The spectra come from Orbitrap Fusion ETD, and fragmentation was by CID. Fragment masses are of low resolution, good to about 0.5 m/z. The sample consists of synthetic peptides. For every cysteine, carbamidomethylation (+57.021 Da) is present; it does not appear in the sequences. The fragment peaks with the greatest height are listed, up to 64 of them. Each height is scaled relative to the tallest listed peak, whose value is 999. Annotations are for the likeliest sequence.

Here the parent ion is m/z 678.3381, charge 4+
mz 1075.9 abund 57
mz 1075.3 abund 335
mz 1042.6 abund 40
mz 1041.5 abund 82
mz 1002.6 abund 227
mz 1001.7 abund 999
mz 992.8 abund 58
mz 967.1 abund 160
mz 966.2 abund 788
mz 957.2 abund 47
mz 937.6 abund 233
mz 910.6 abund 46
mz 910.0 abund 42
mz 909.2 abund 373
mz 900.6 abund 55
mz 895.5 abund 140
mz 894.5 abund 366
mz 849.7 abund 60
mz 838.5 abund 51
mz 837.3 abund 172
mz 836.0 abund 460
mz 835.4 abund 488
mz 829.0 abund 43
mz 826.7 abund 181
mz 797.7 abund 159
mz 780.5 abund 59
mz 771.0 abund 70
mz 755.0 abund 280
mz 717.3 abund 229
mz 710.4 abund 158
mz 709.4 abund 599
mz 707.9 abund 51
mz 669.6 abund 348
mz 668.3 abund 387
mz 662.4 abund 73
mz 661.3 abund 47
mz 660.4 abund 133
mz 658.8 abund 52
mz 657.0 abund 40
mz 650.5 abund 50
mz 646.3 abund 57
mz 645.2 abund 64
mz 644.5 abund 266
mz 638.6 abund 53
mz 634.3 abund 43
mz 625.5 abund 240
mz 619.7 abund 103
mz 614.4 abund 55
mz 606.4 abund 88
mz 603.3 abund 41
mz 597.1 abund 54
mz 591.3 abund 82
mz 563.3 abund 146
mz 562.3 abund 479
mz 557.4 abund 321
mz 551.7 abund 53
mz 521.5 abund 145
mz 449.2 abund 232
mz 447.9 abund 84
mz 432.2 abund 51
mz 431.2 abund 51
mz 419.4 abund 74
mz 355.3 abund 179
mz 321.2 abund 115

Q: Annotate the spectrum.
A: 321.2: y3; 355.3: y6^2; 419.4: y8^2; 431.2: y4-H2O; 447.9: y9^2; 449.2: y4; 521.5: y10^2; 557.4: b14^3; 562.3: y5; 563.3: y5 13C; 606.4: b15^3; 644.5: b17^3; 668.3: b18^3; 709.4: y6; 710.4: y6 13C; 717.3: b19^3; 755.0: b20^3; 780.5: y7; 797.7: b21^3; 826.7: b22^3 or b14-H2O^2; 835.4: b14^2; 837.3: y8; 838.5: y8 13C; 894.5: y9; 895.5: y9 13C; 909.2: b15^2; 937.6: b16^2; 966.2: b17^2; 1001.7: b18^2; 1041.5: y10; 1042.6: y10 13C; 1075.3: b19^2

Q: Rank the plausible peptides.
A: LIIHTGEKPYNCNEFGGAFIQSSK
Estimated confidence: very high
Runners-up: nothing close

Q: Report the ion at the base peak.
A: The ion b18^2 accounts for m/z 1001.7: the first 18 residues (LIIHTGEKPYNCNEFGGA), charge 2+.

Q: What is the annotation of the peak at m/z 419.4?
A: The peak at m/z 419.4 is y8^2: the last 8 residues (GAFIQSSK), charge 2+.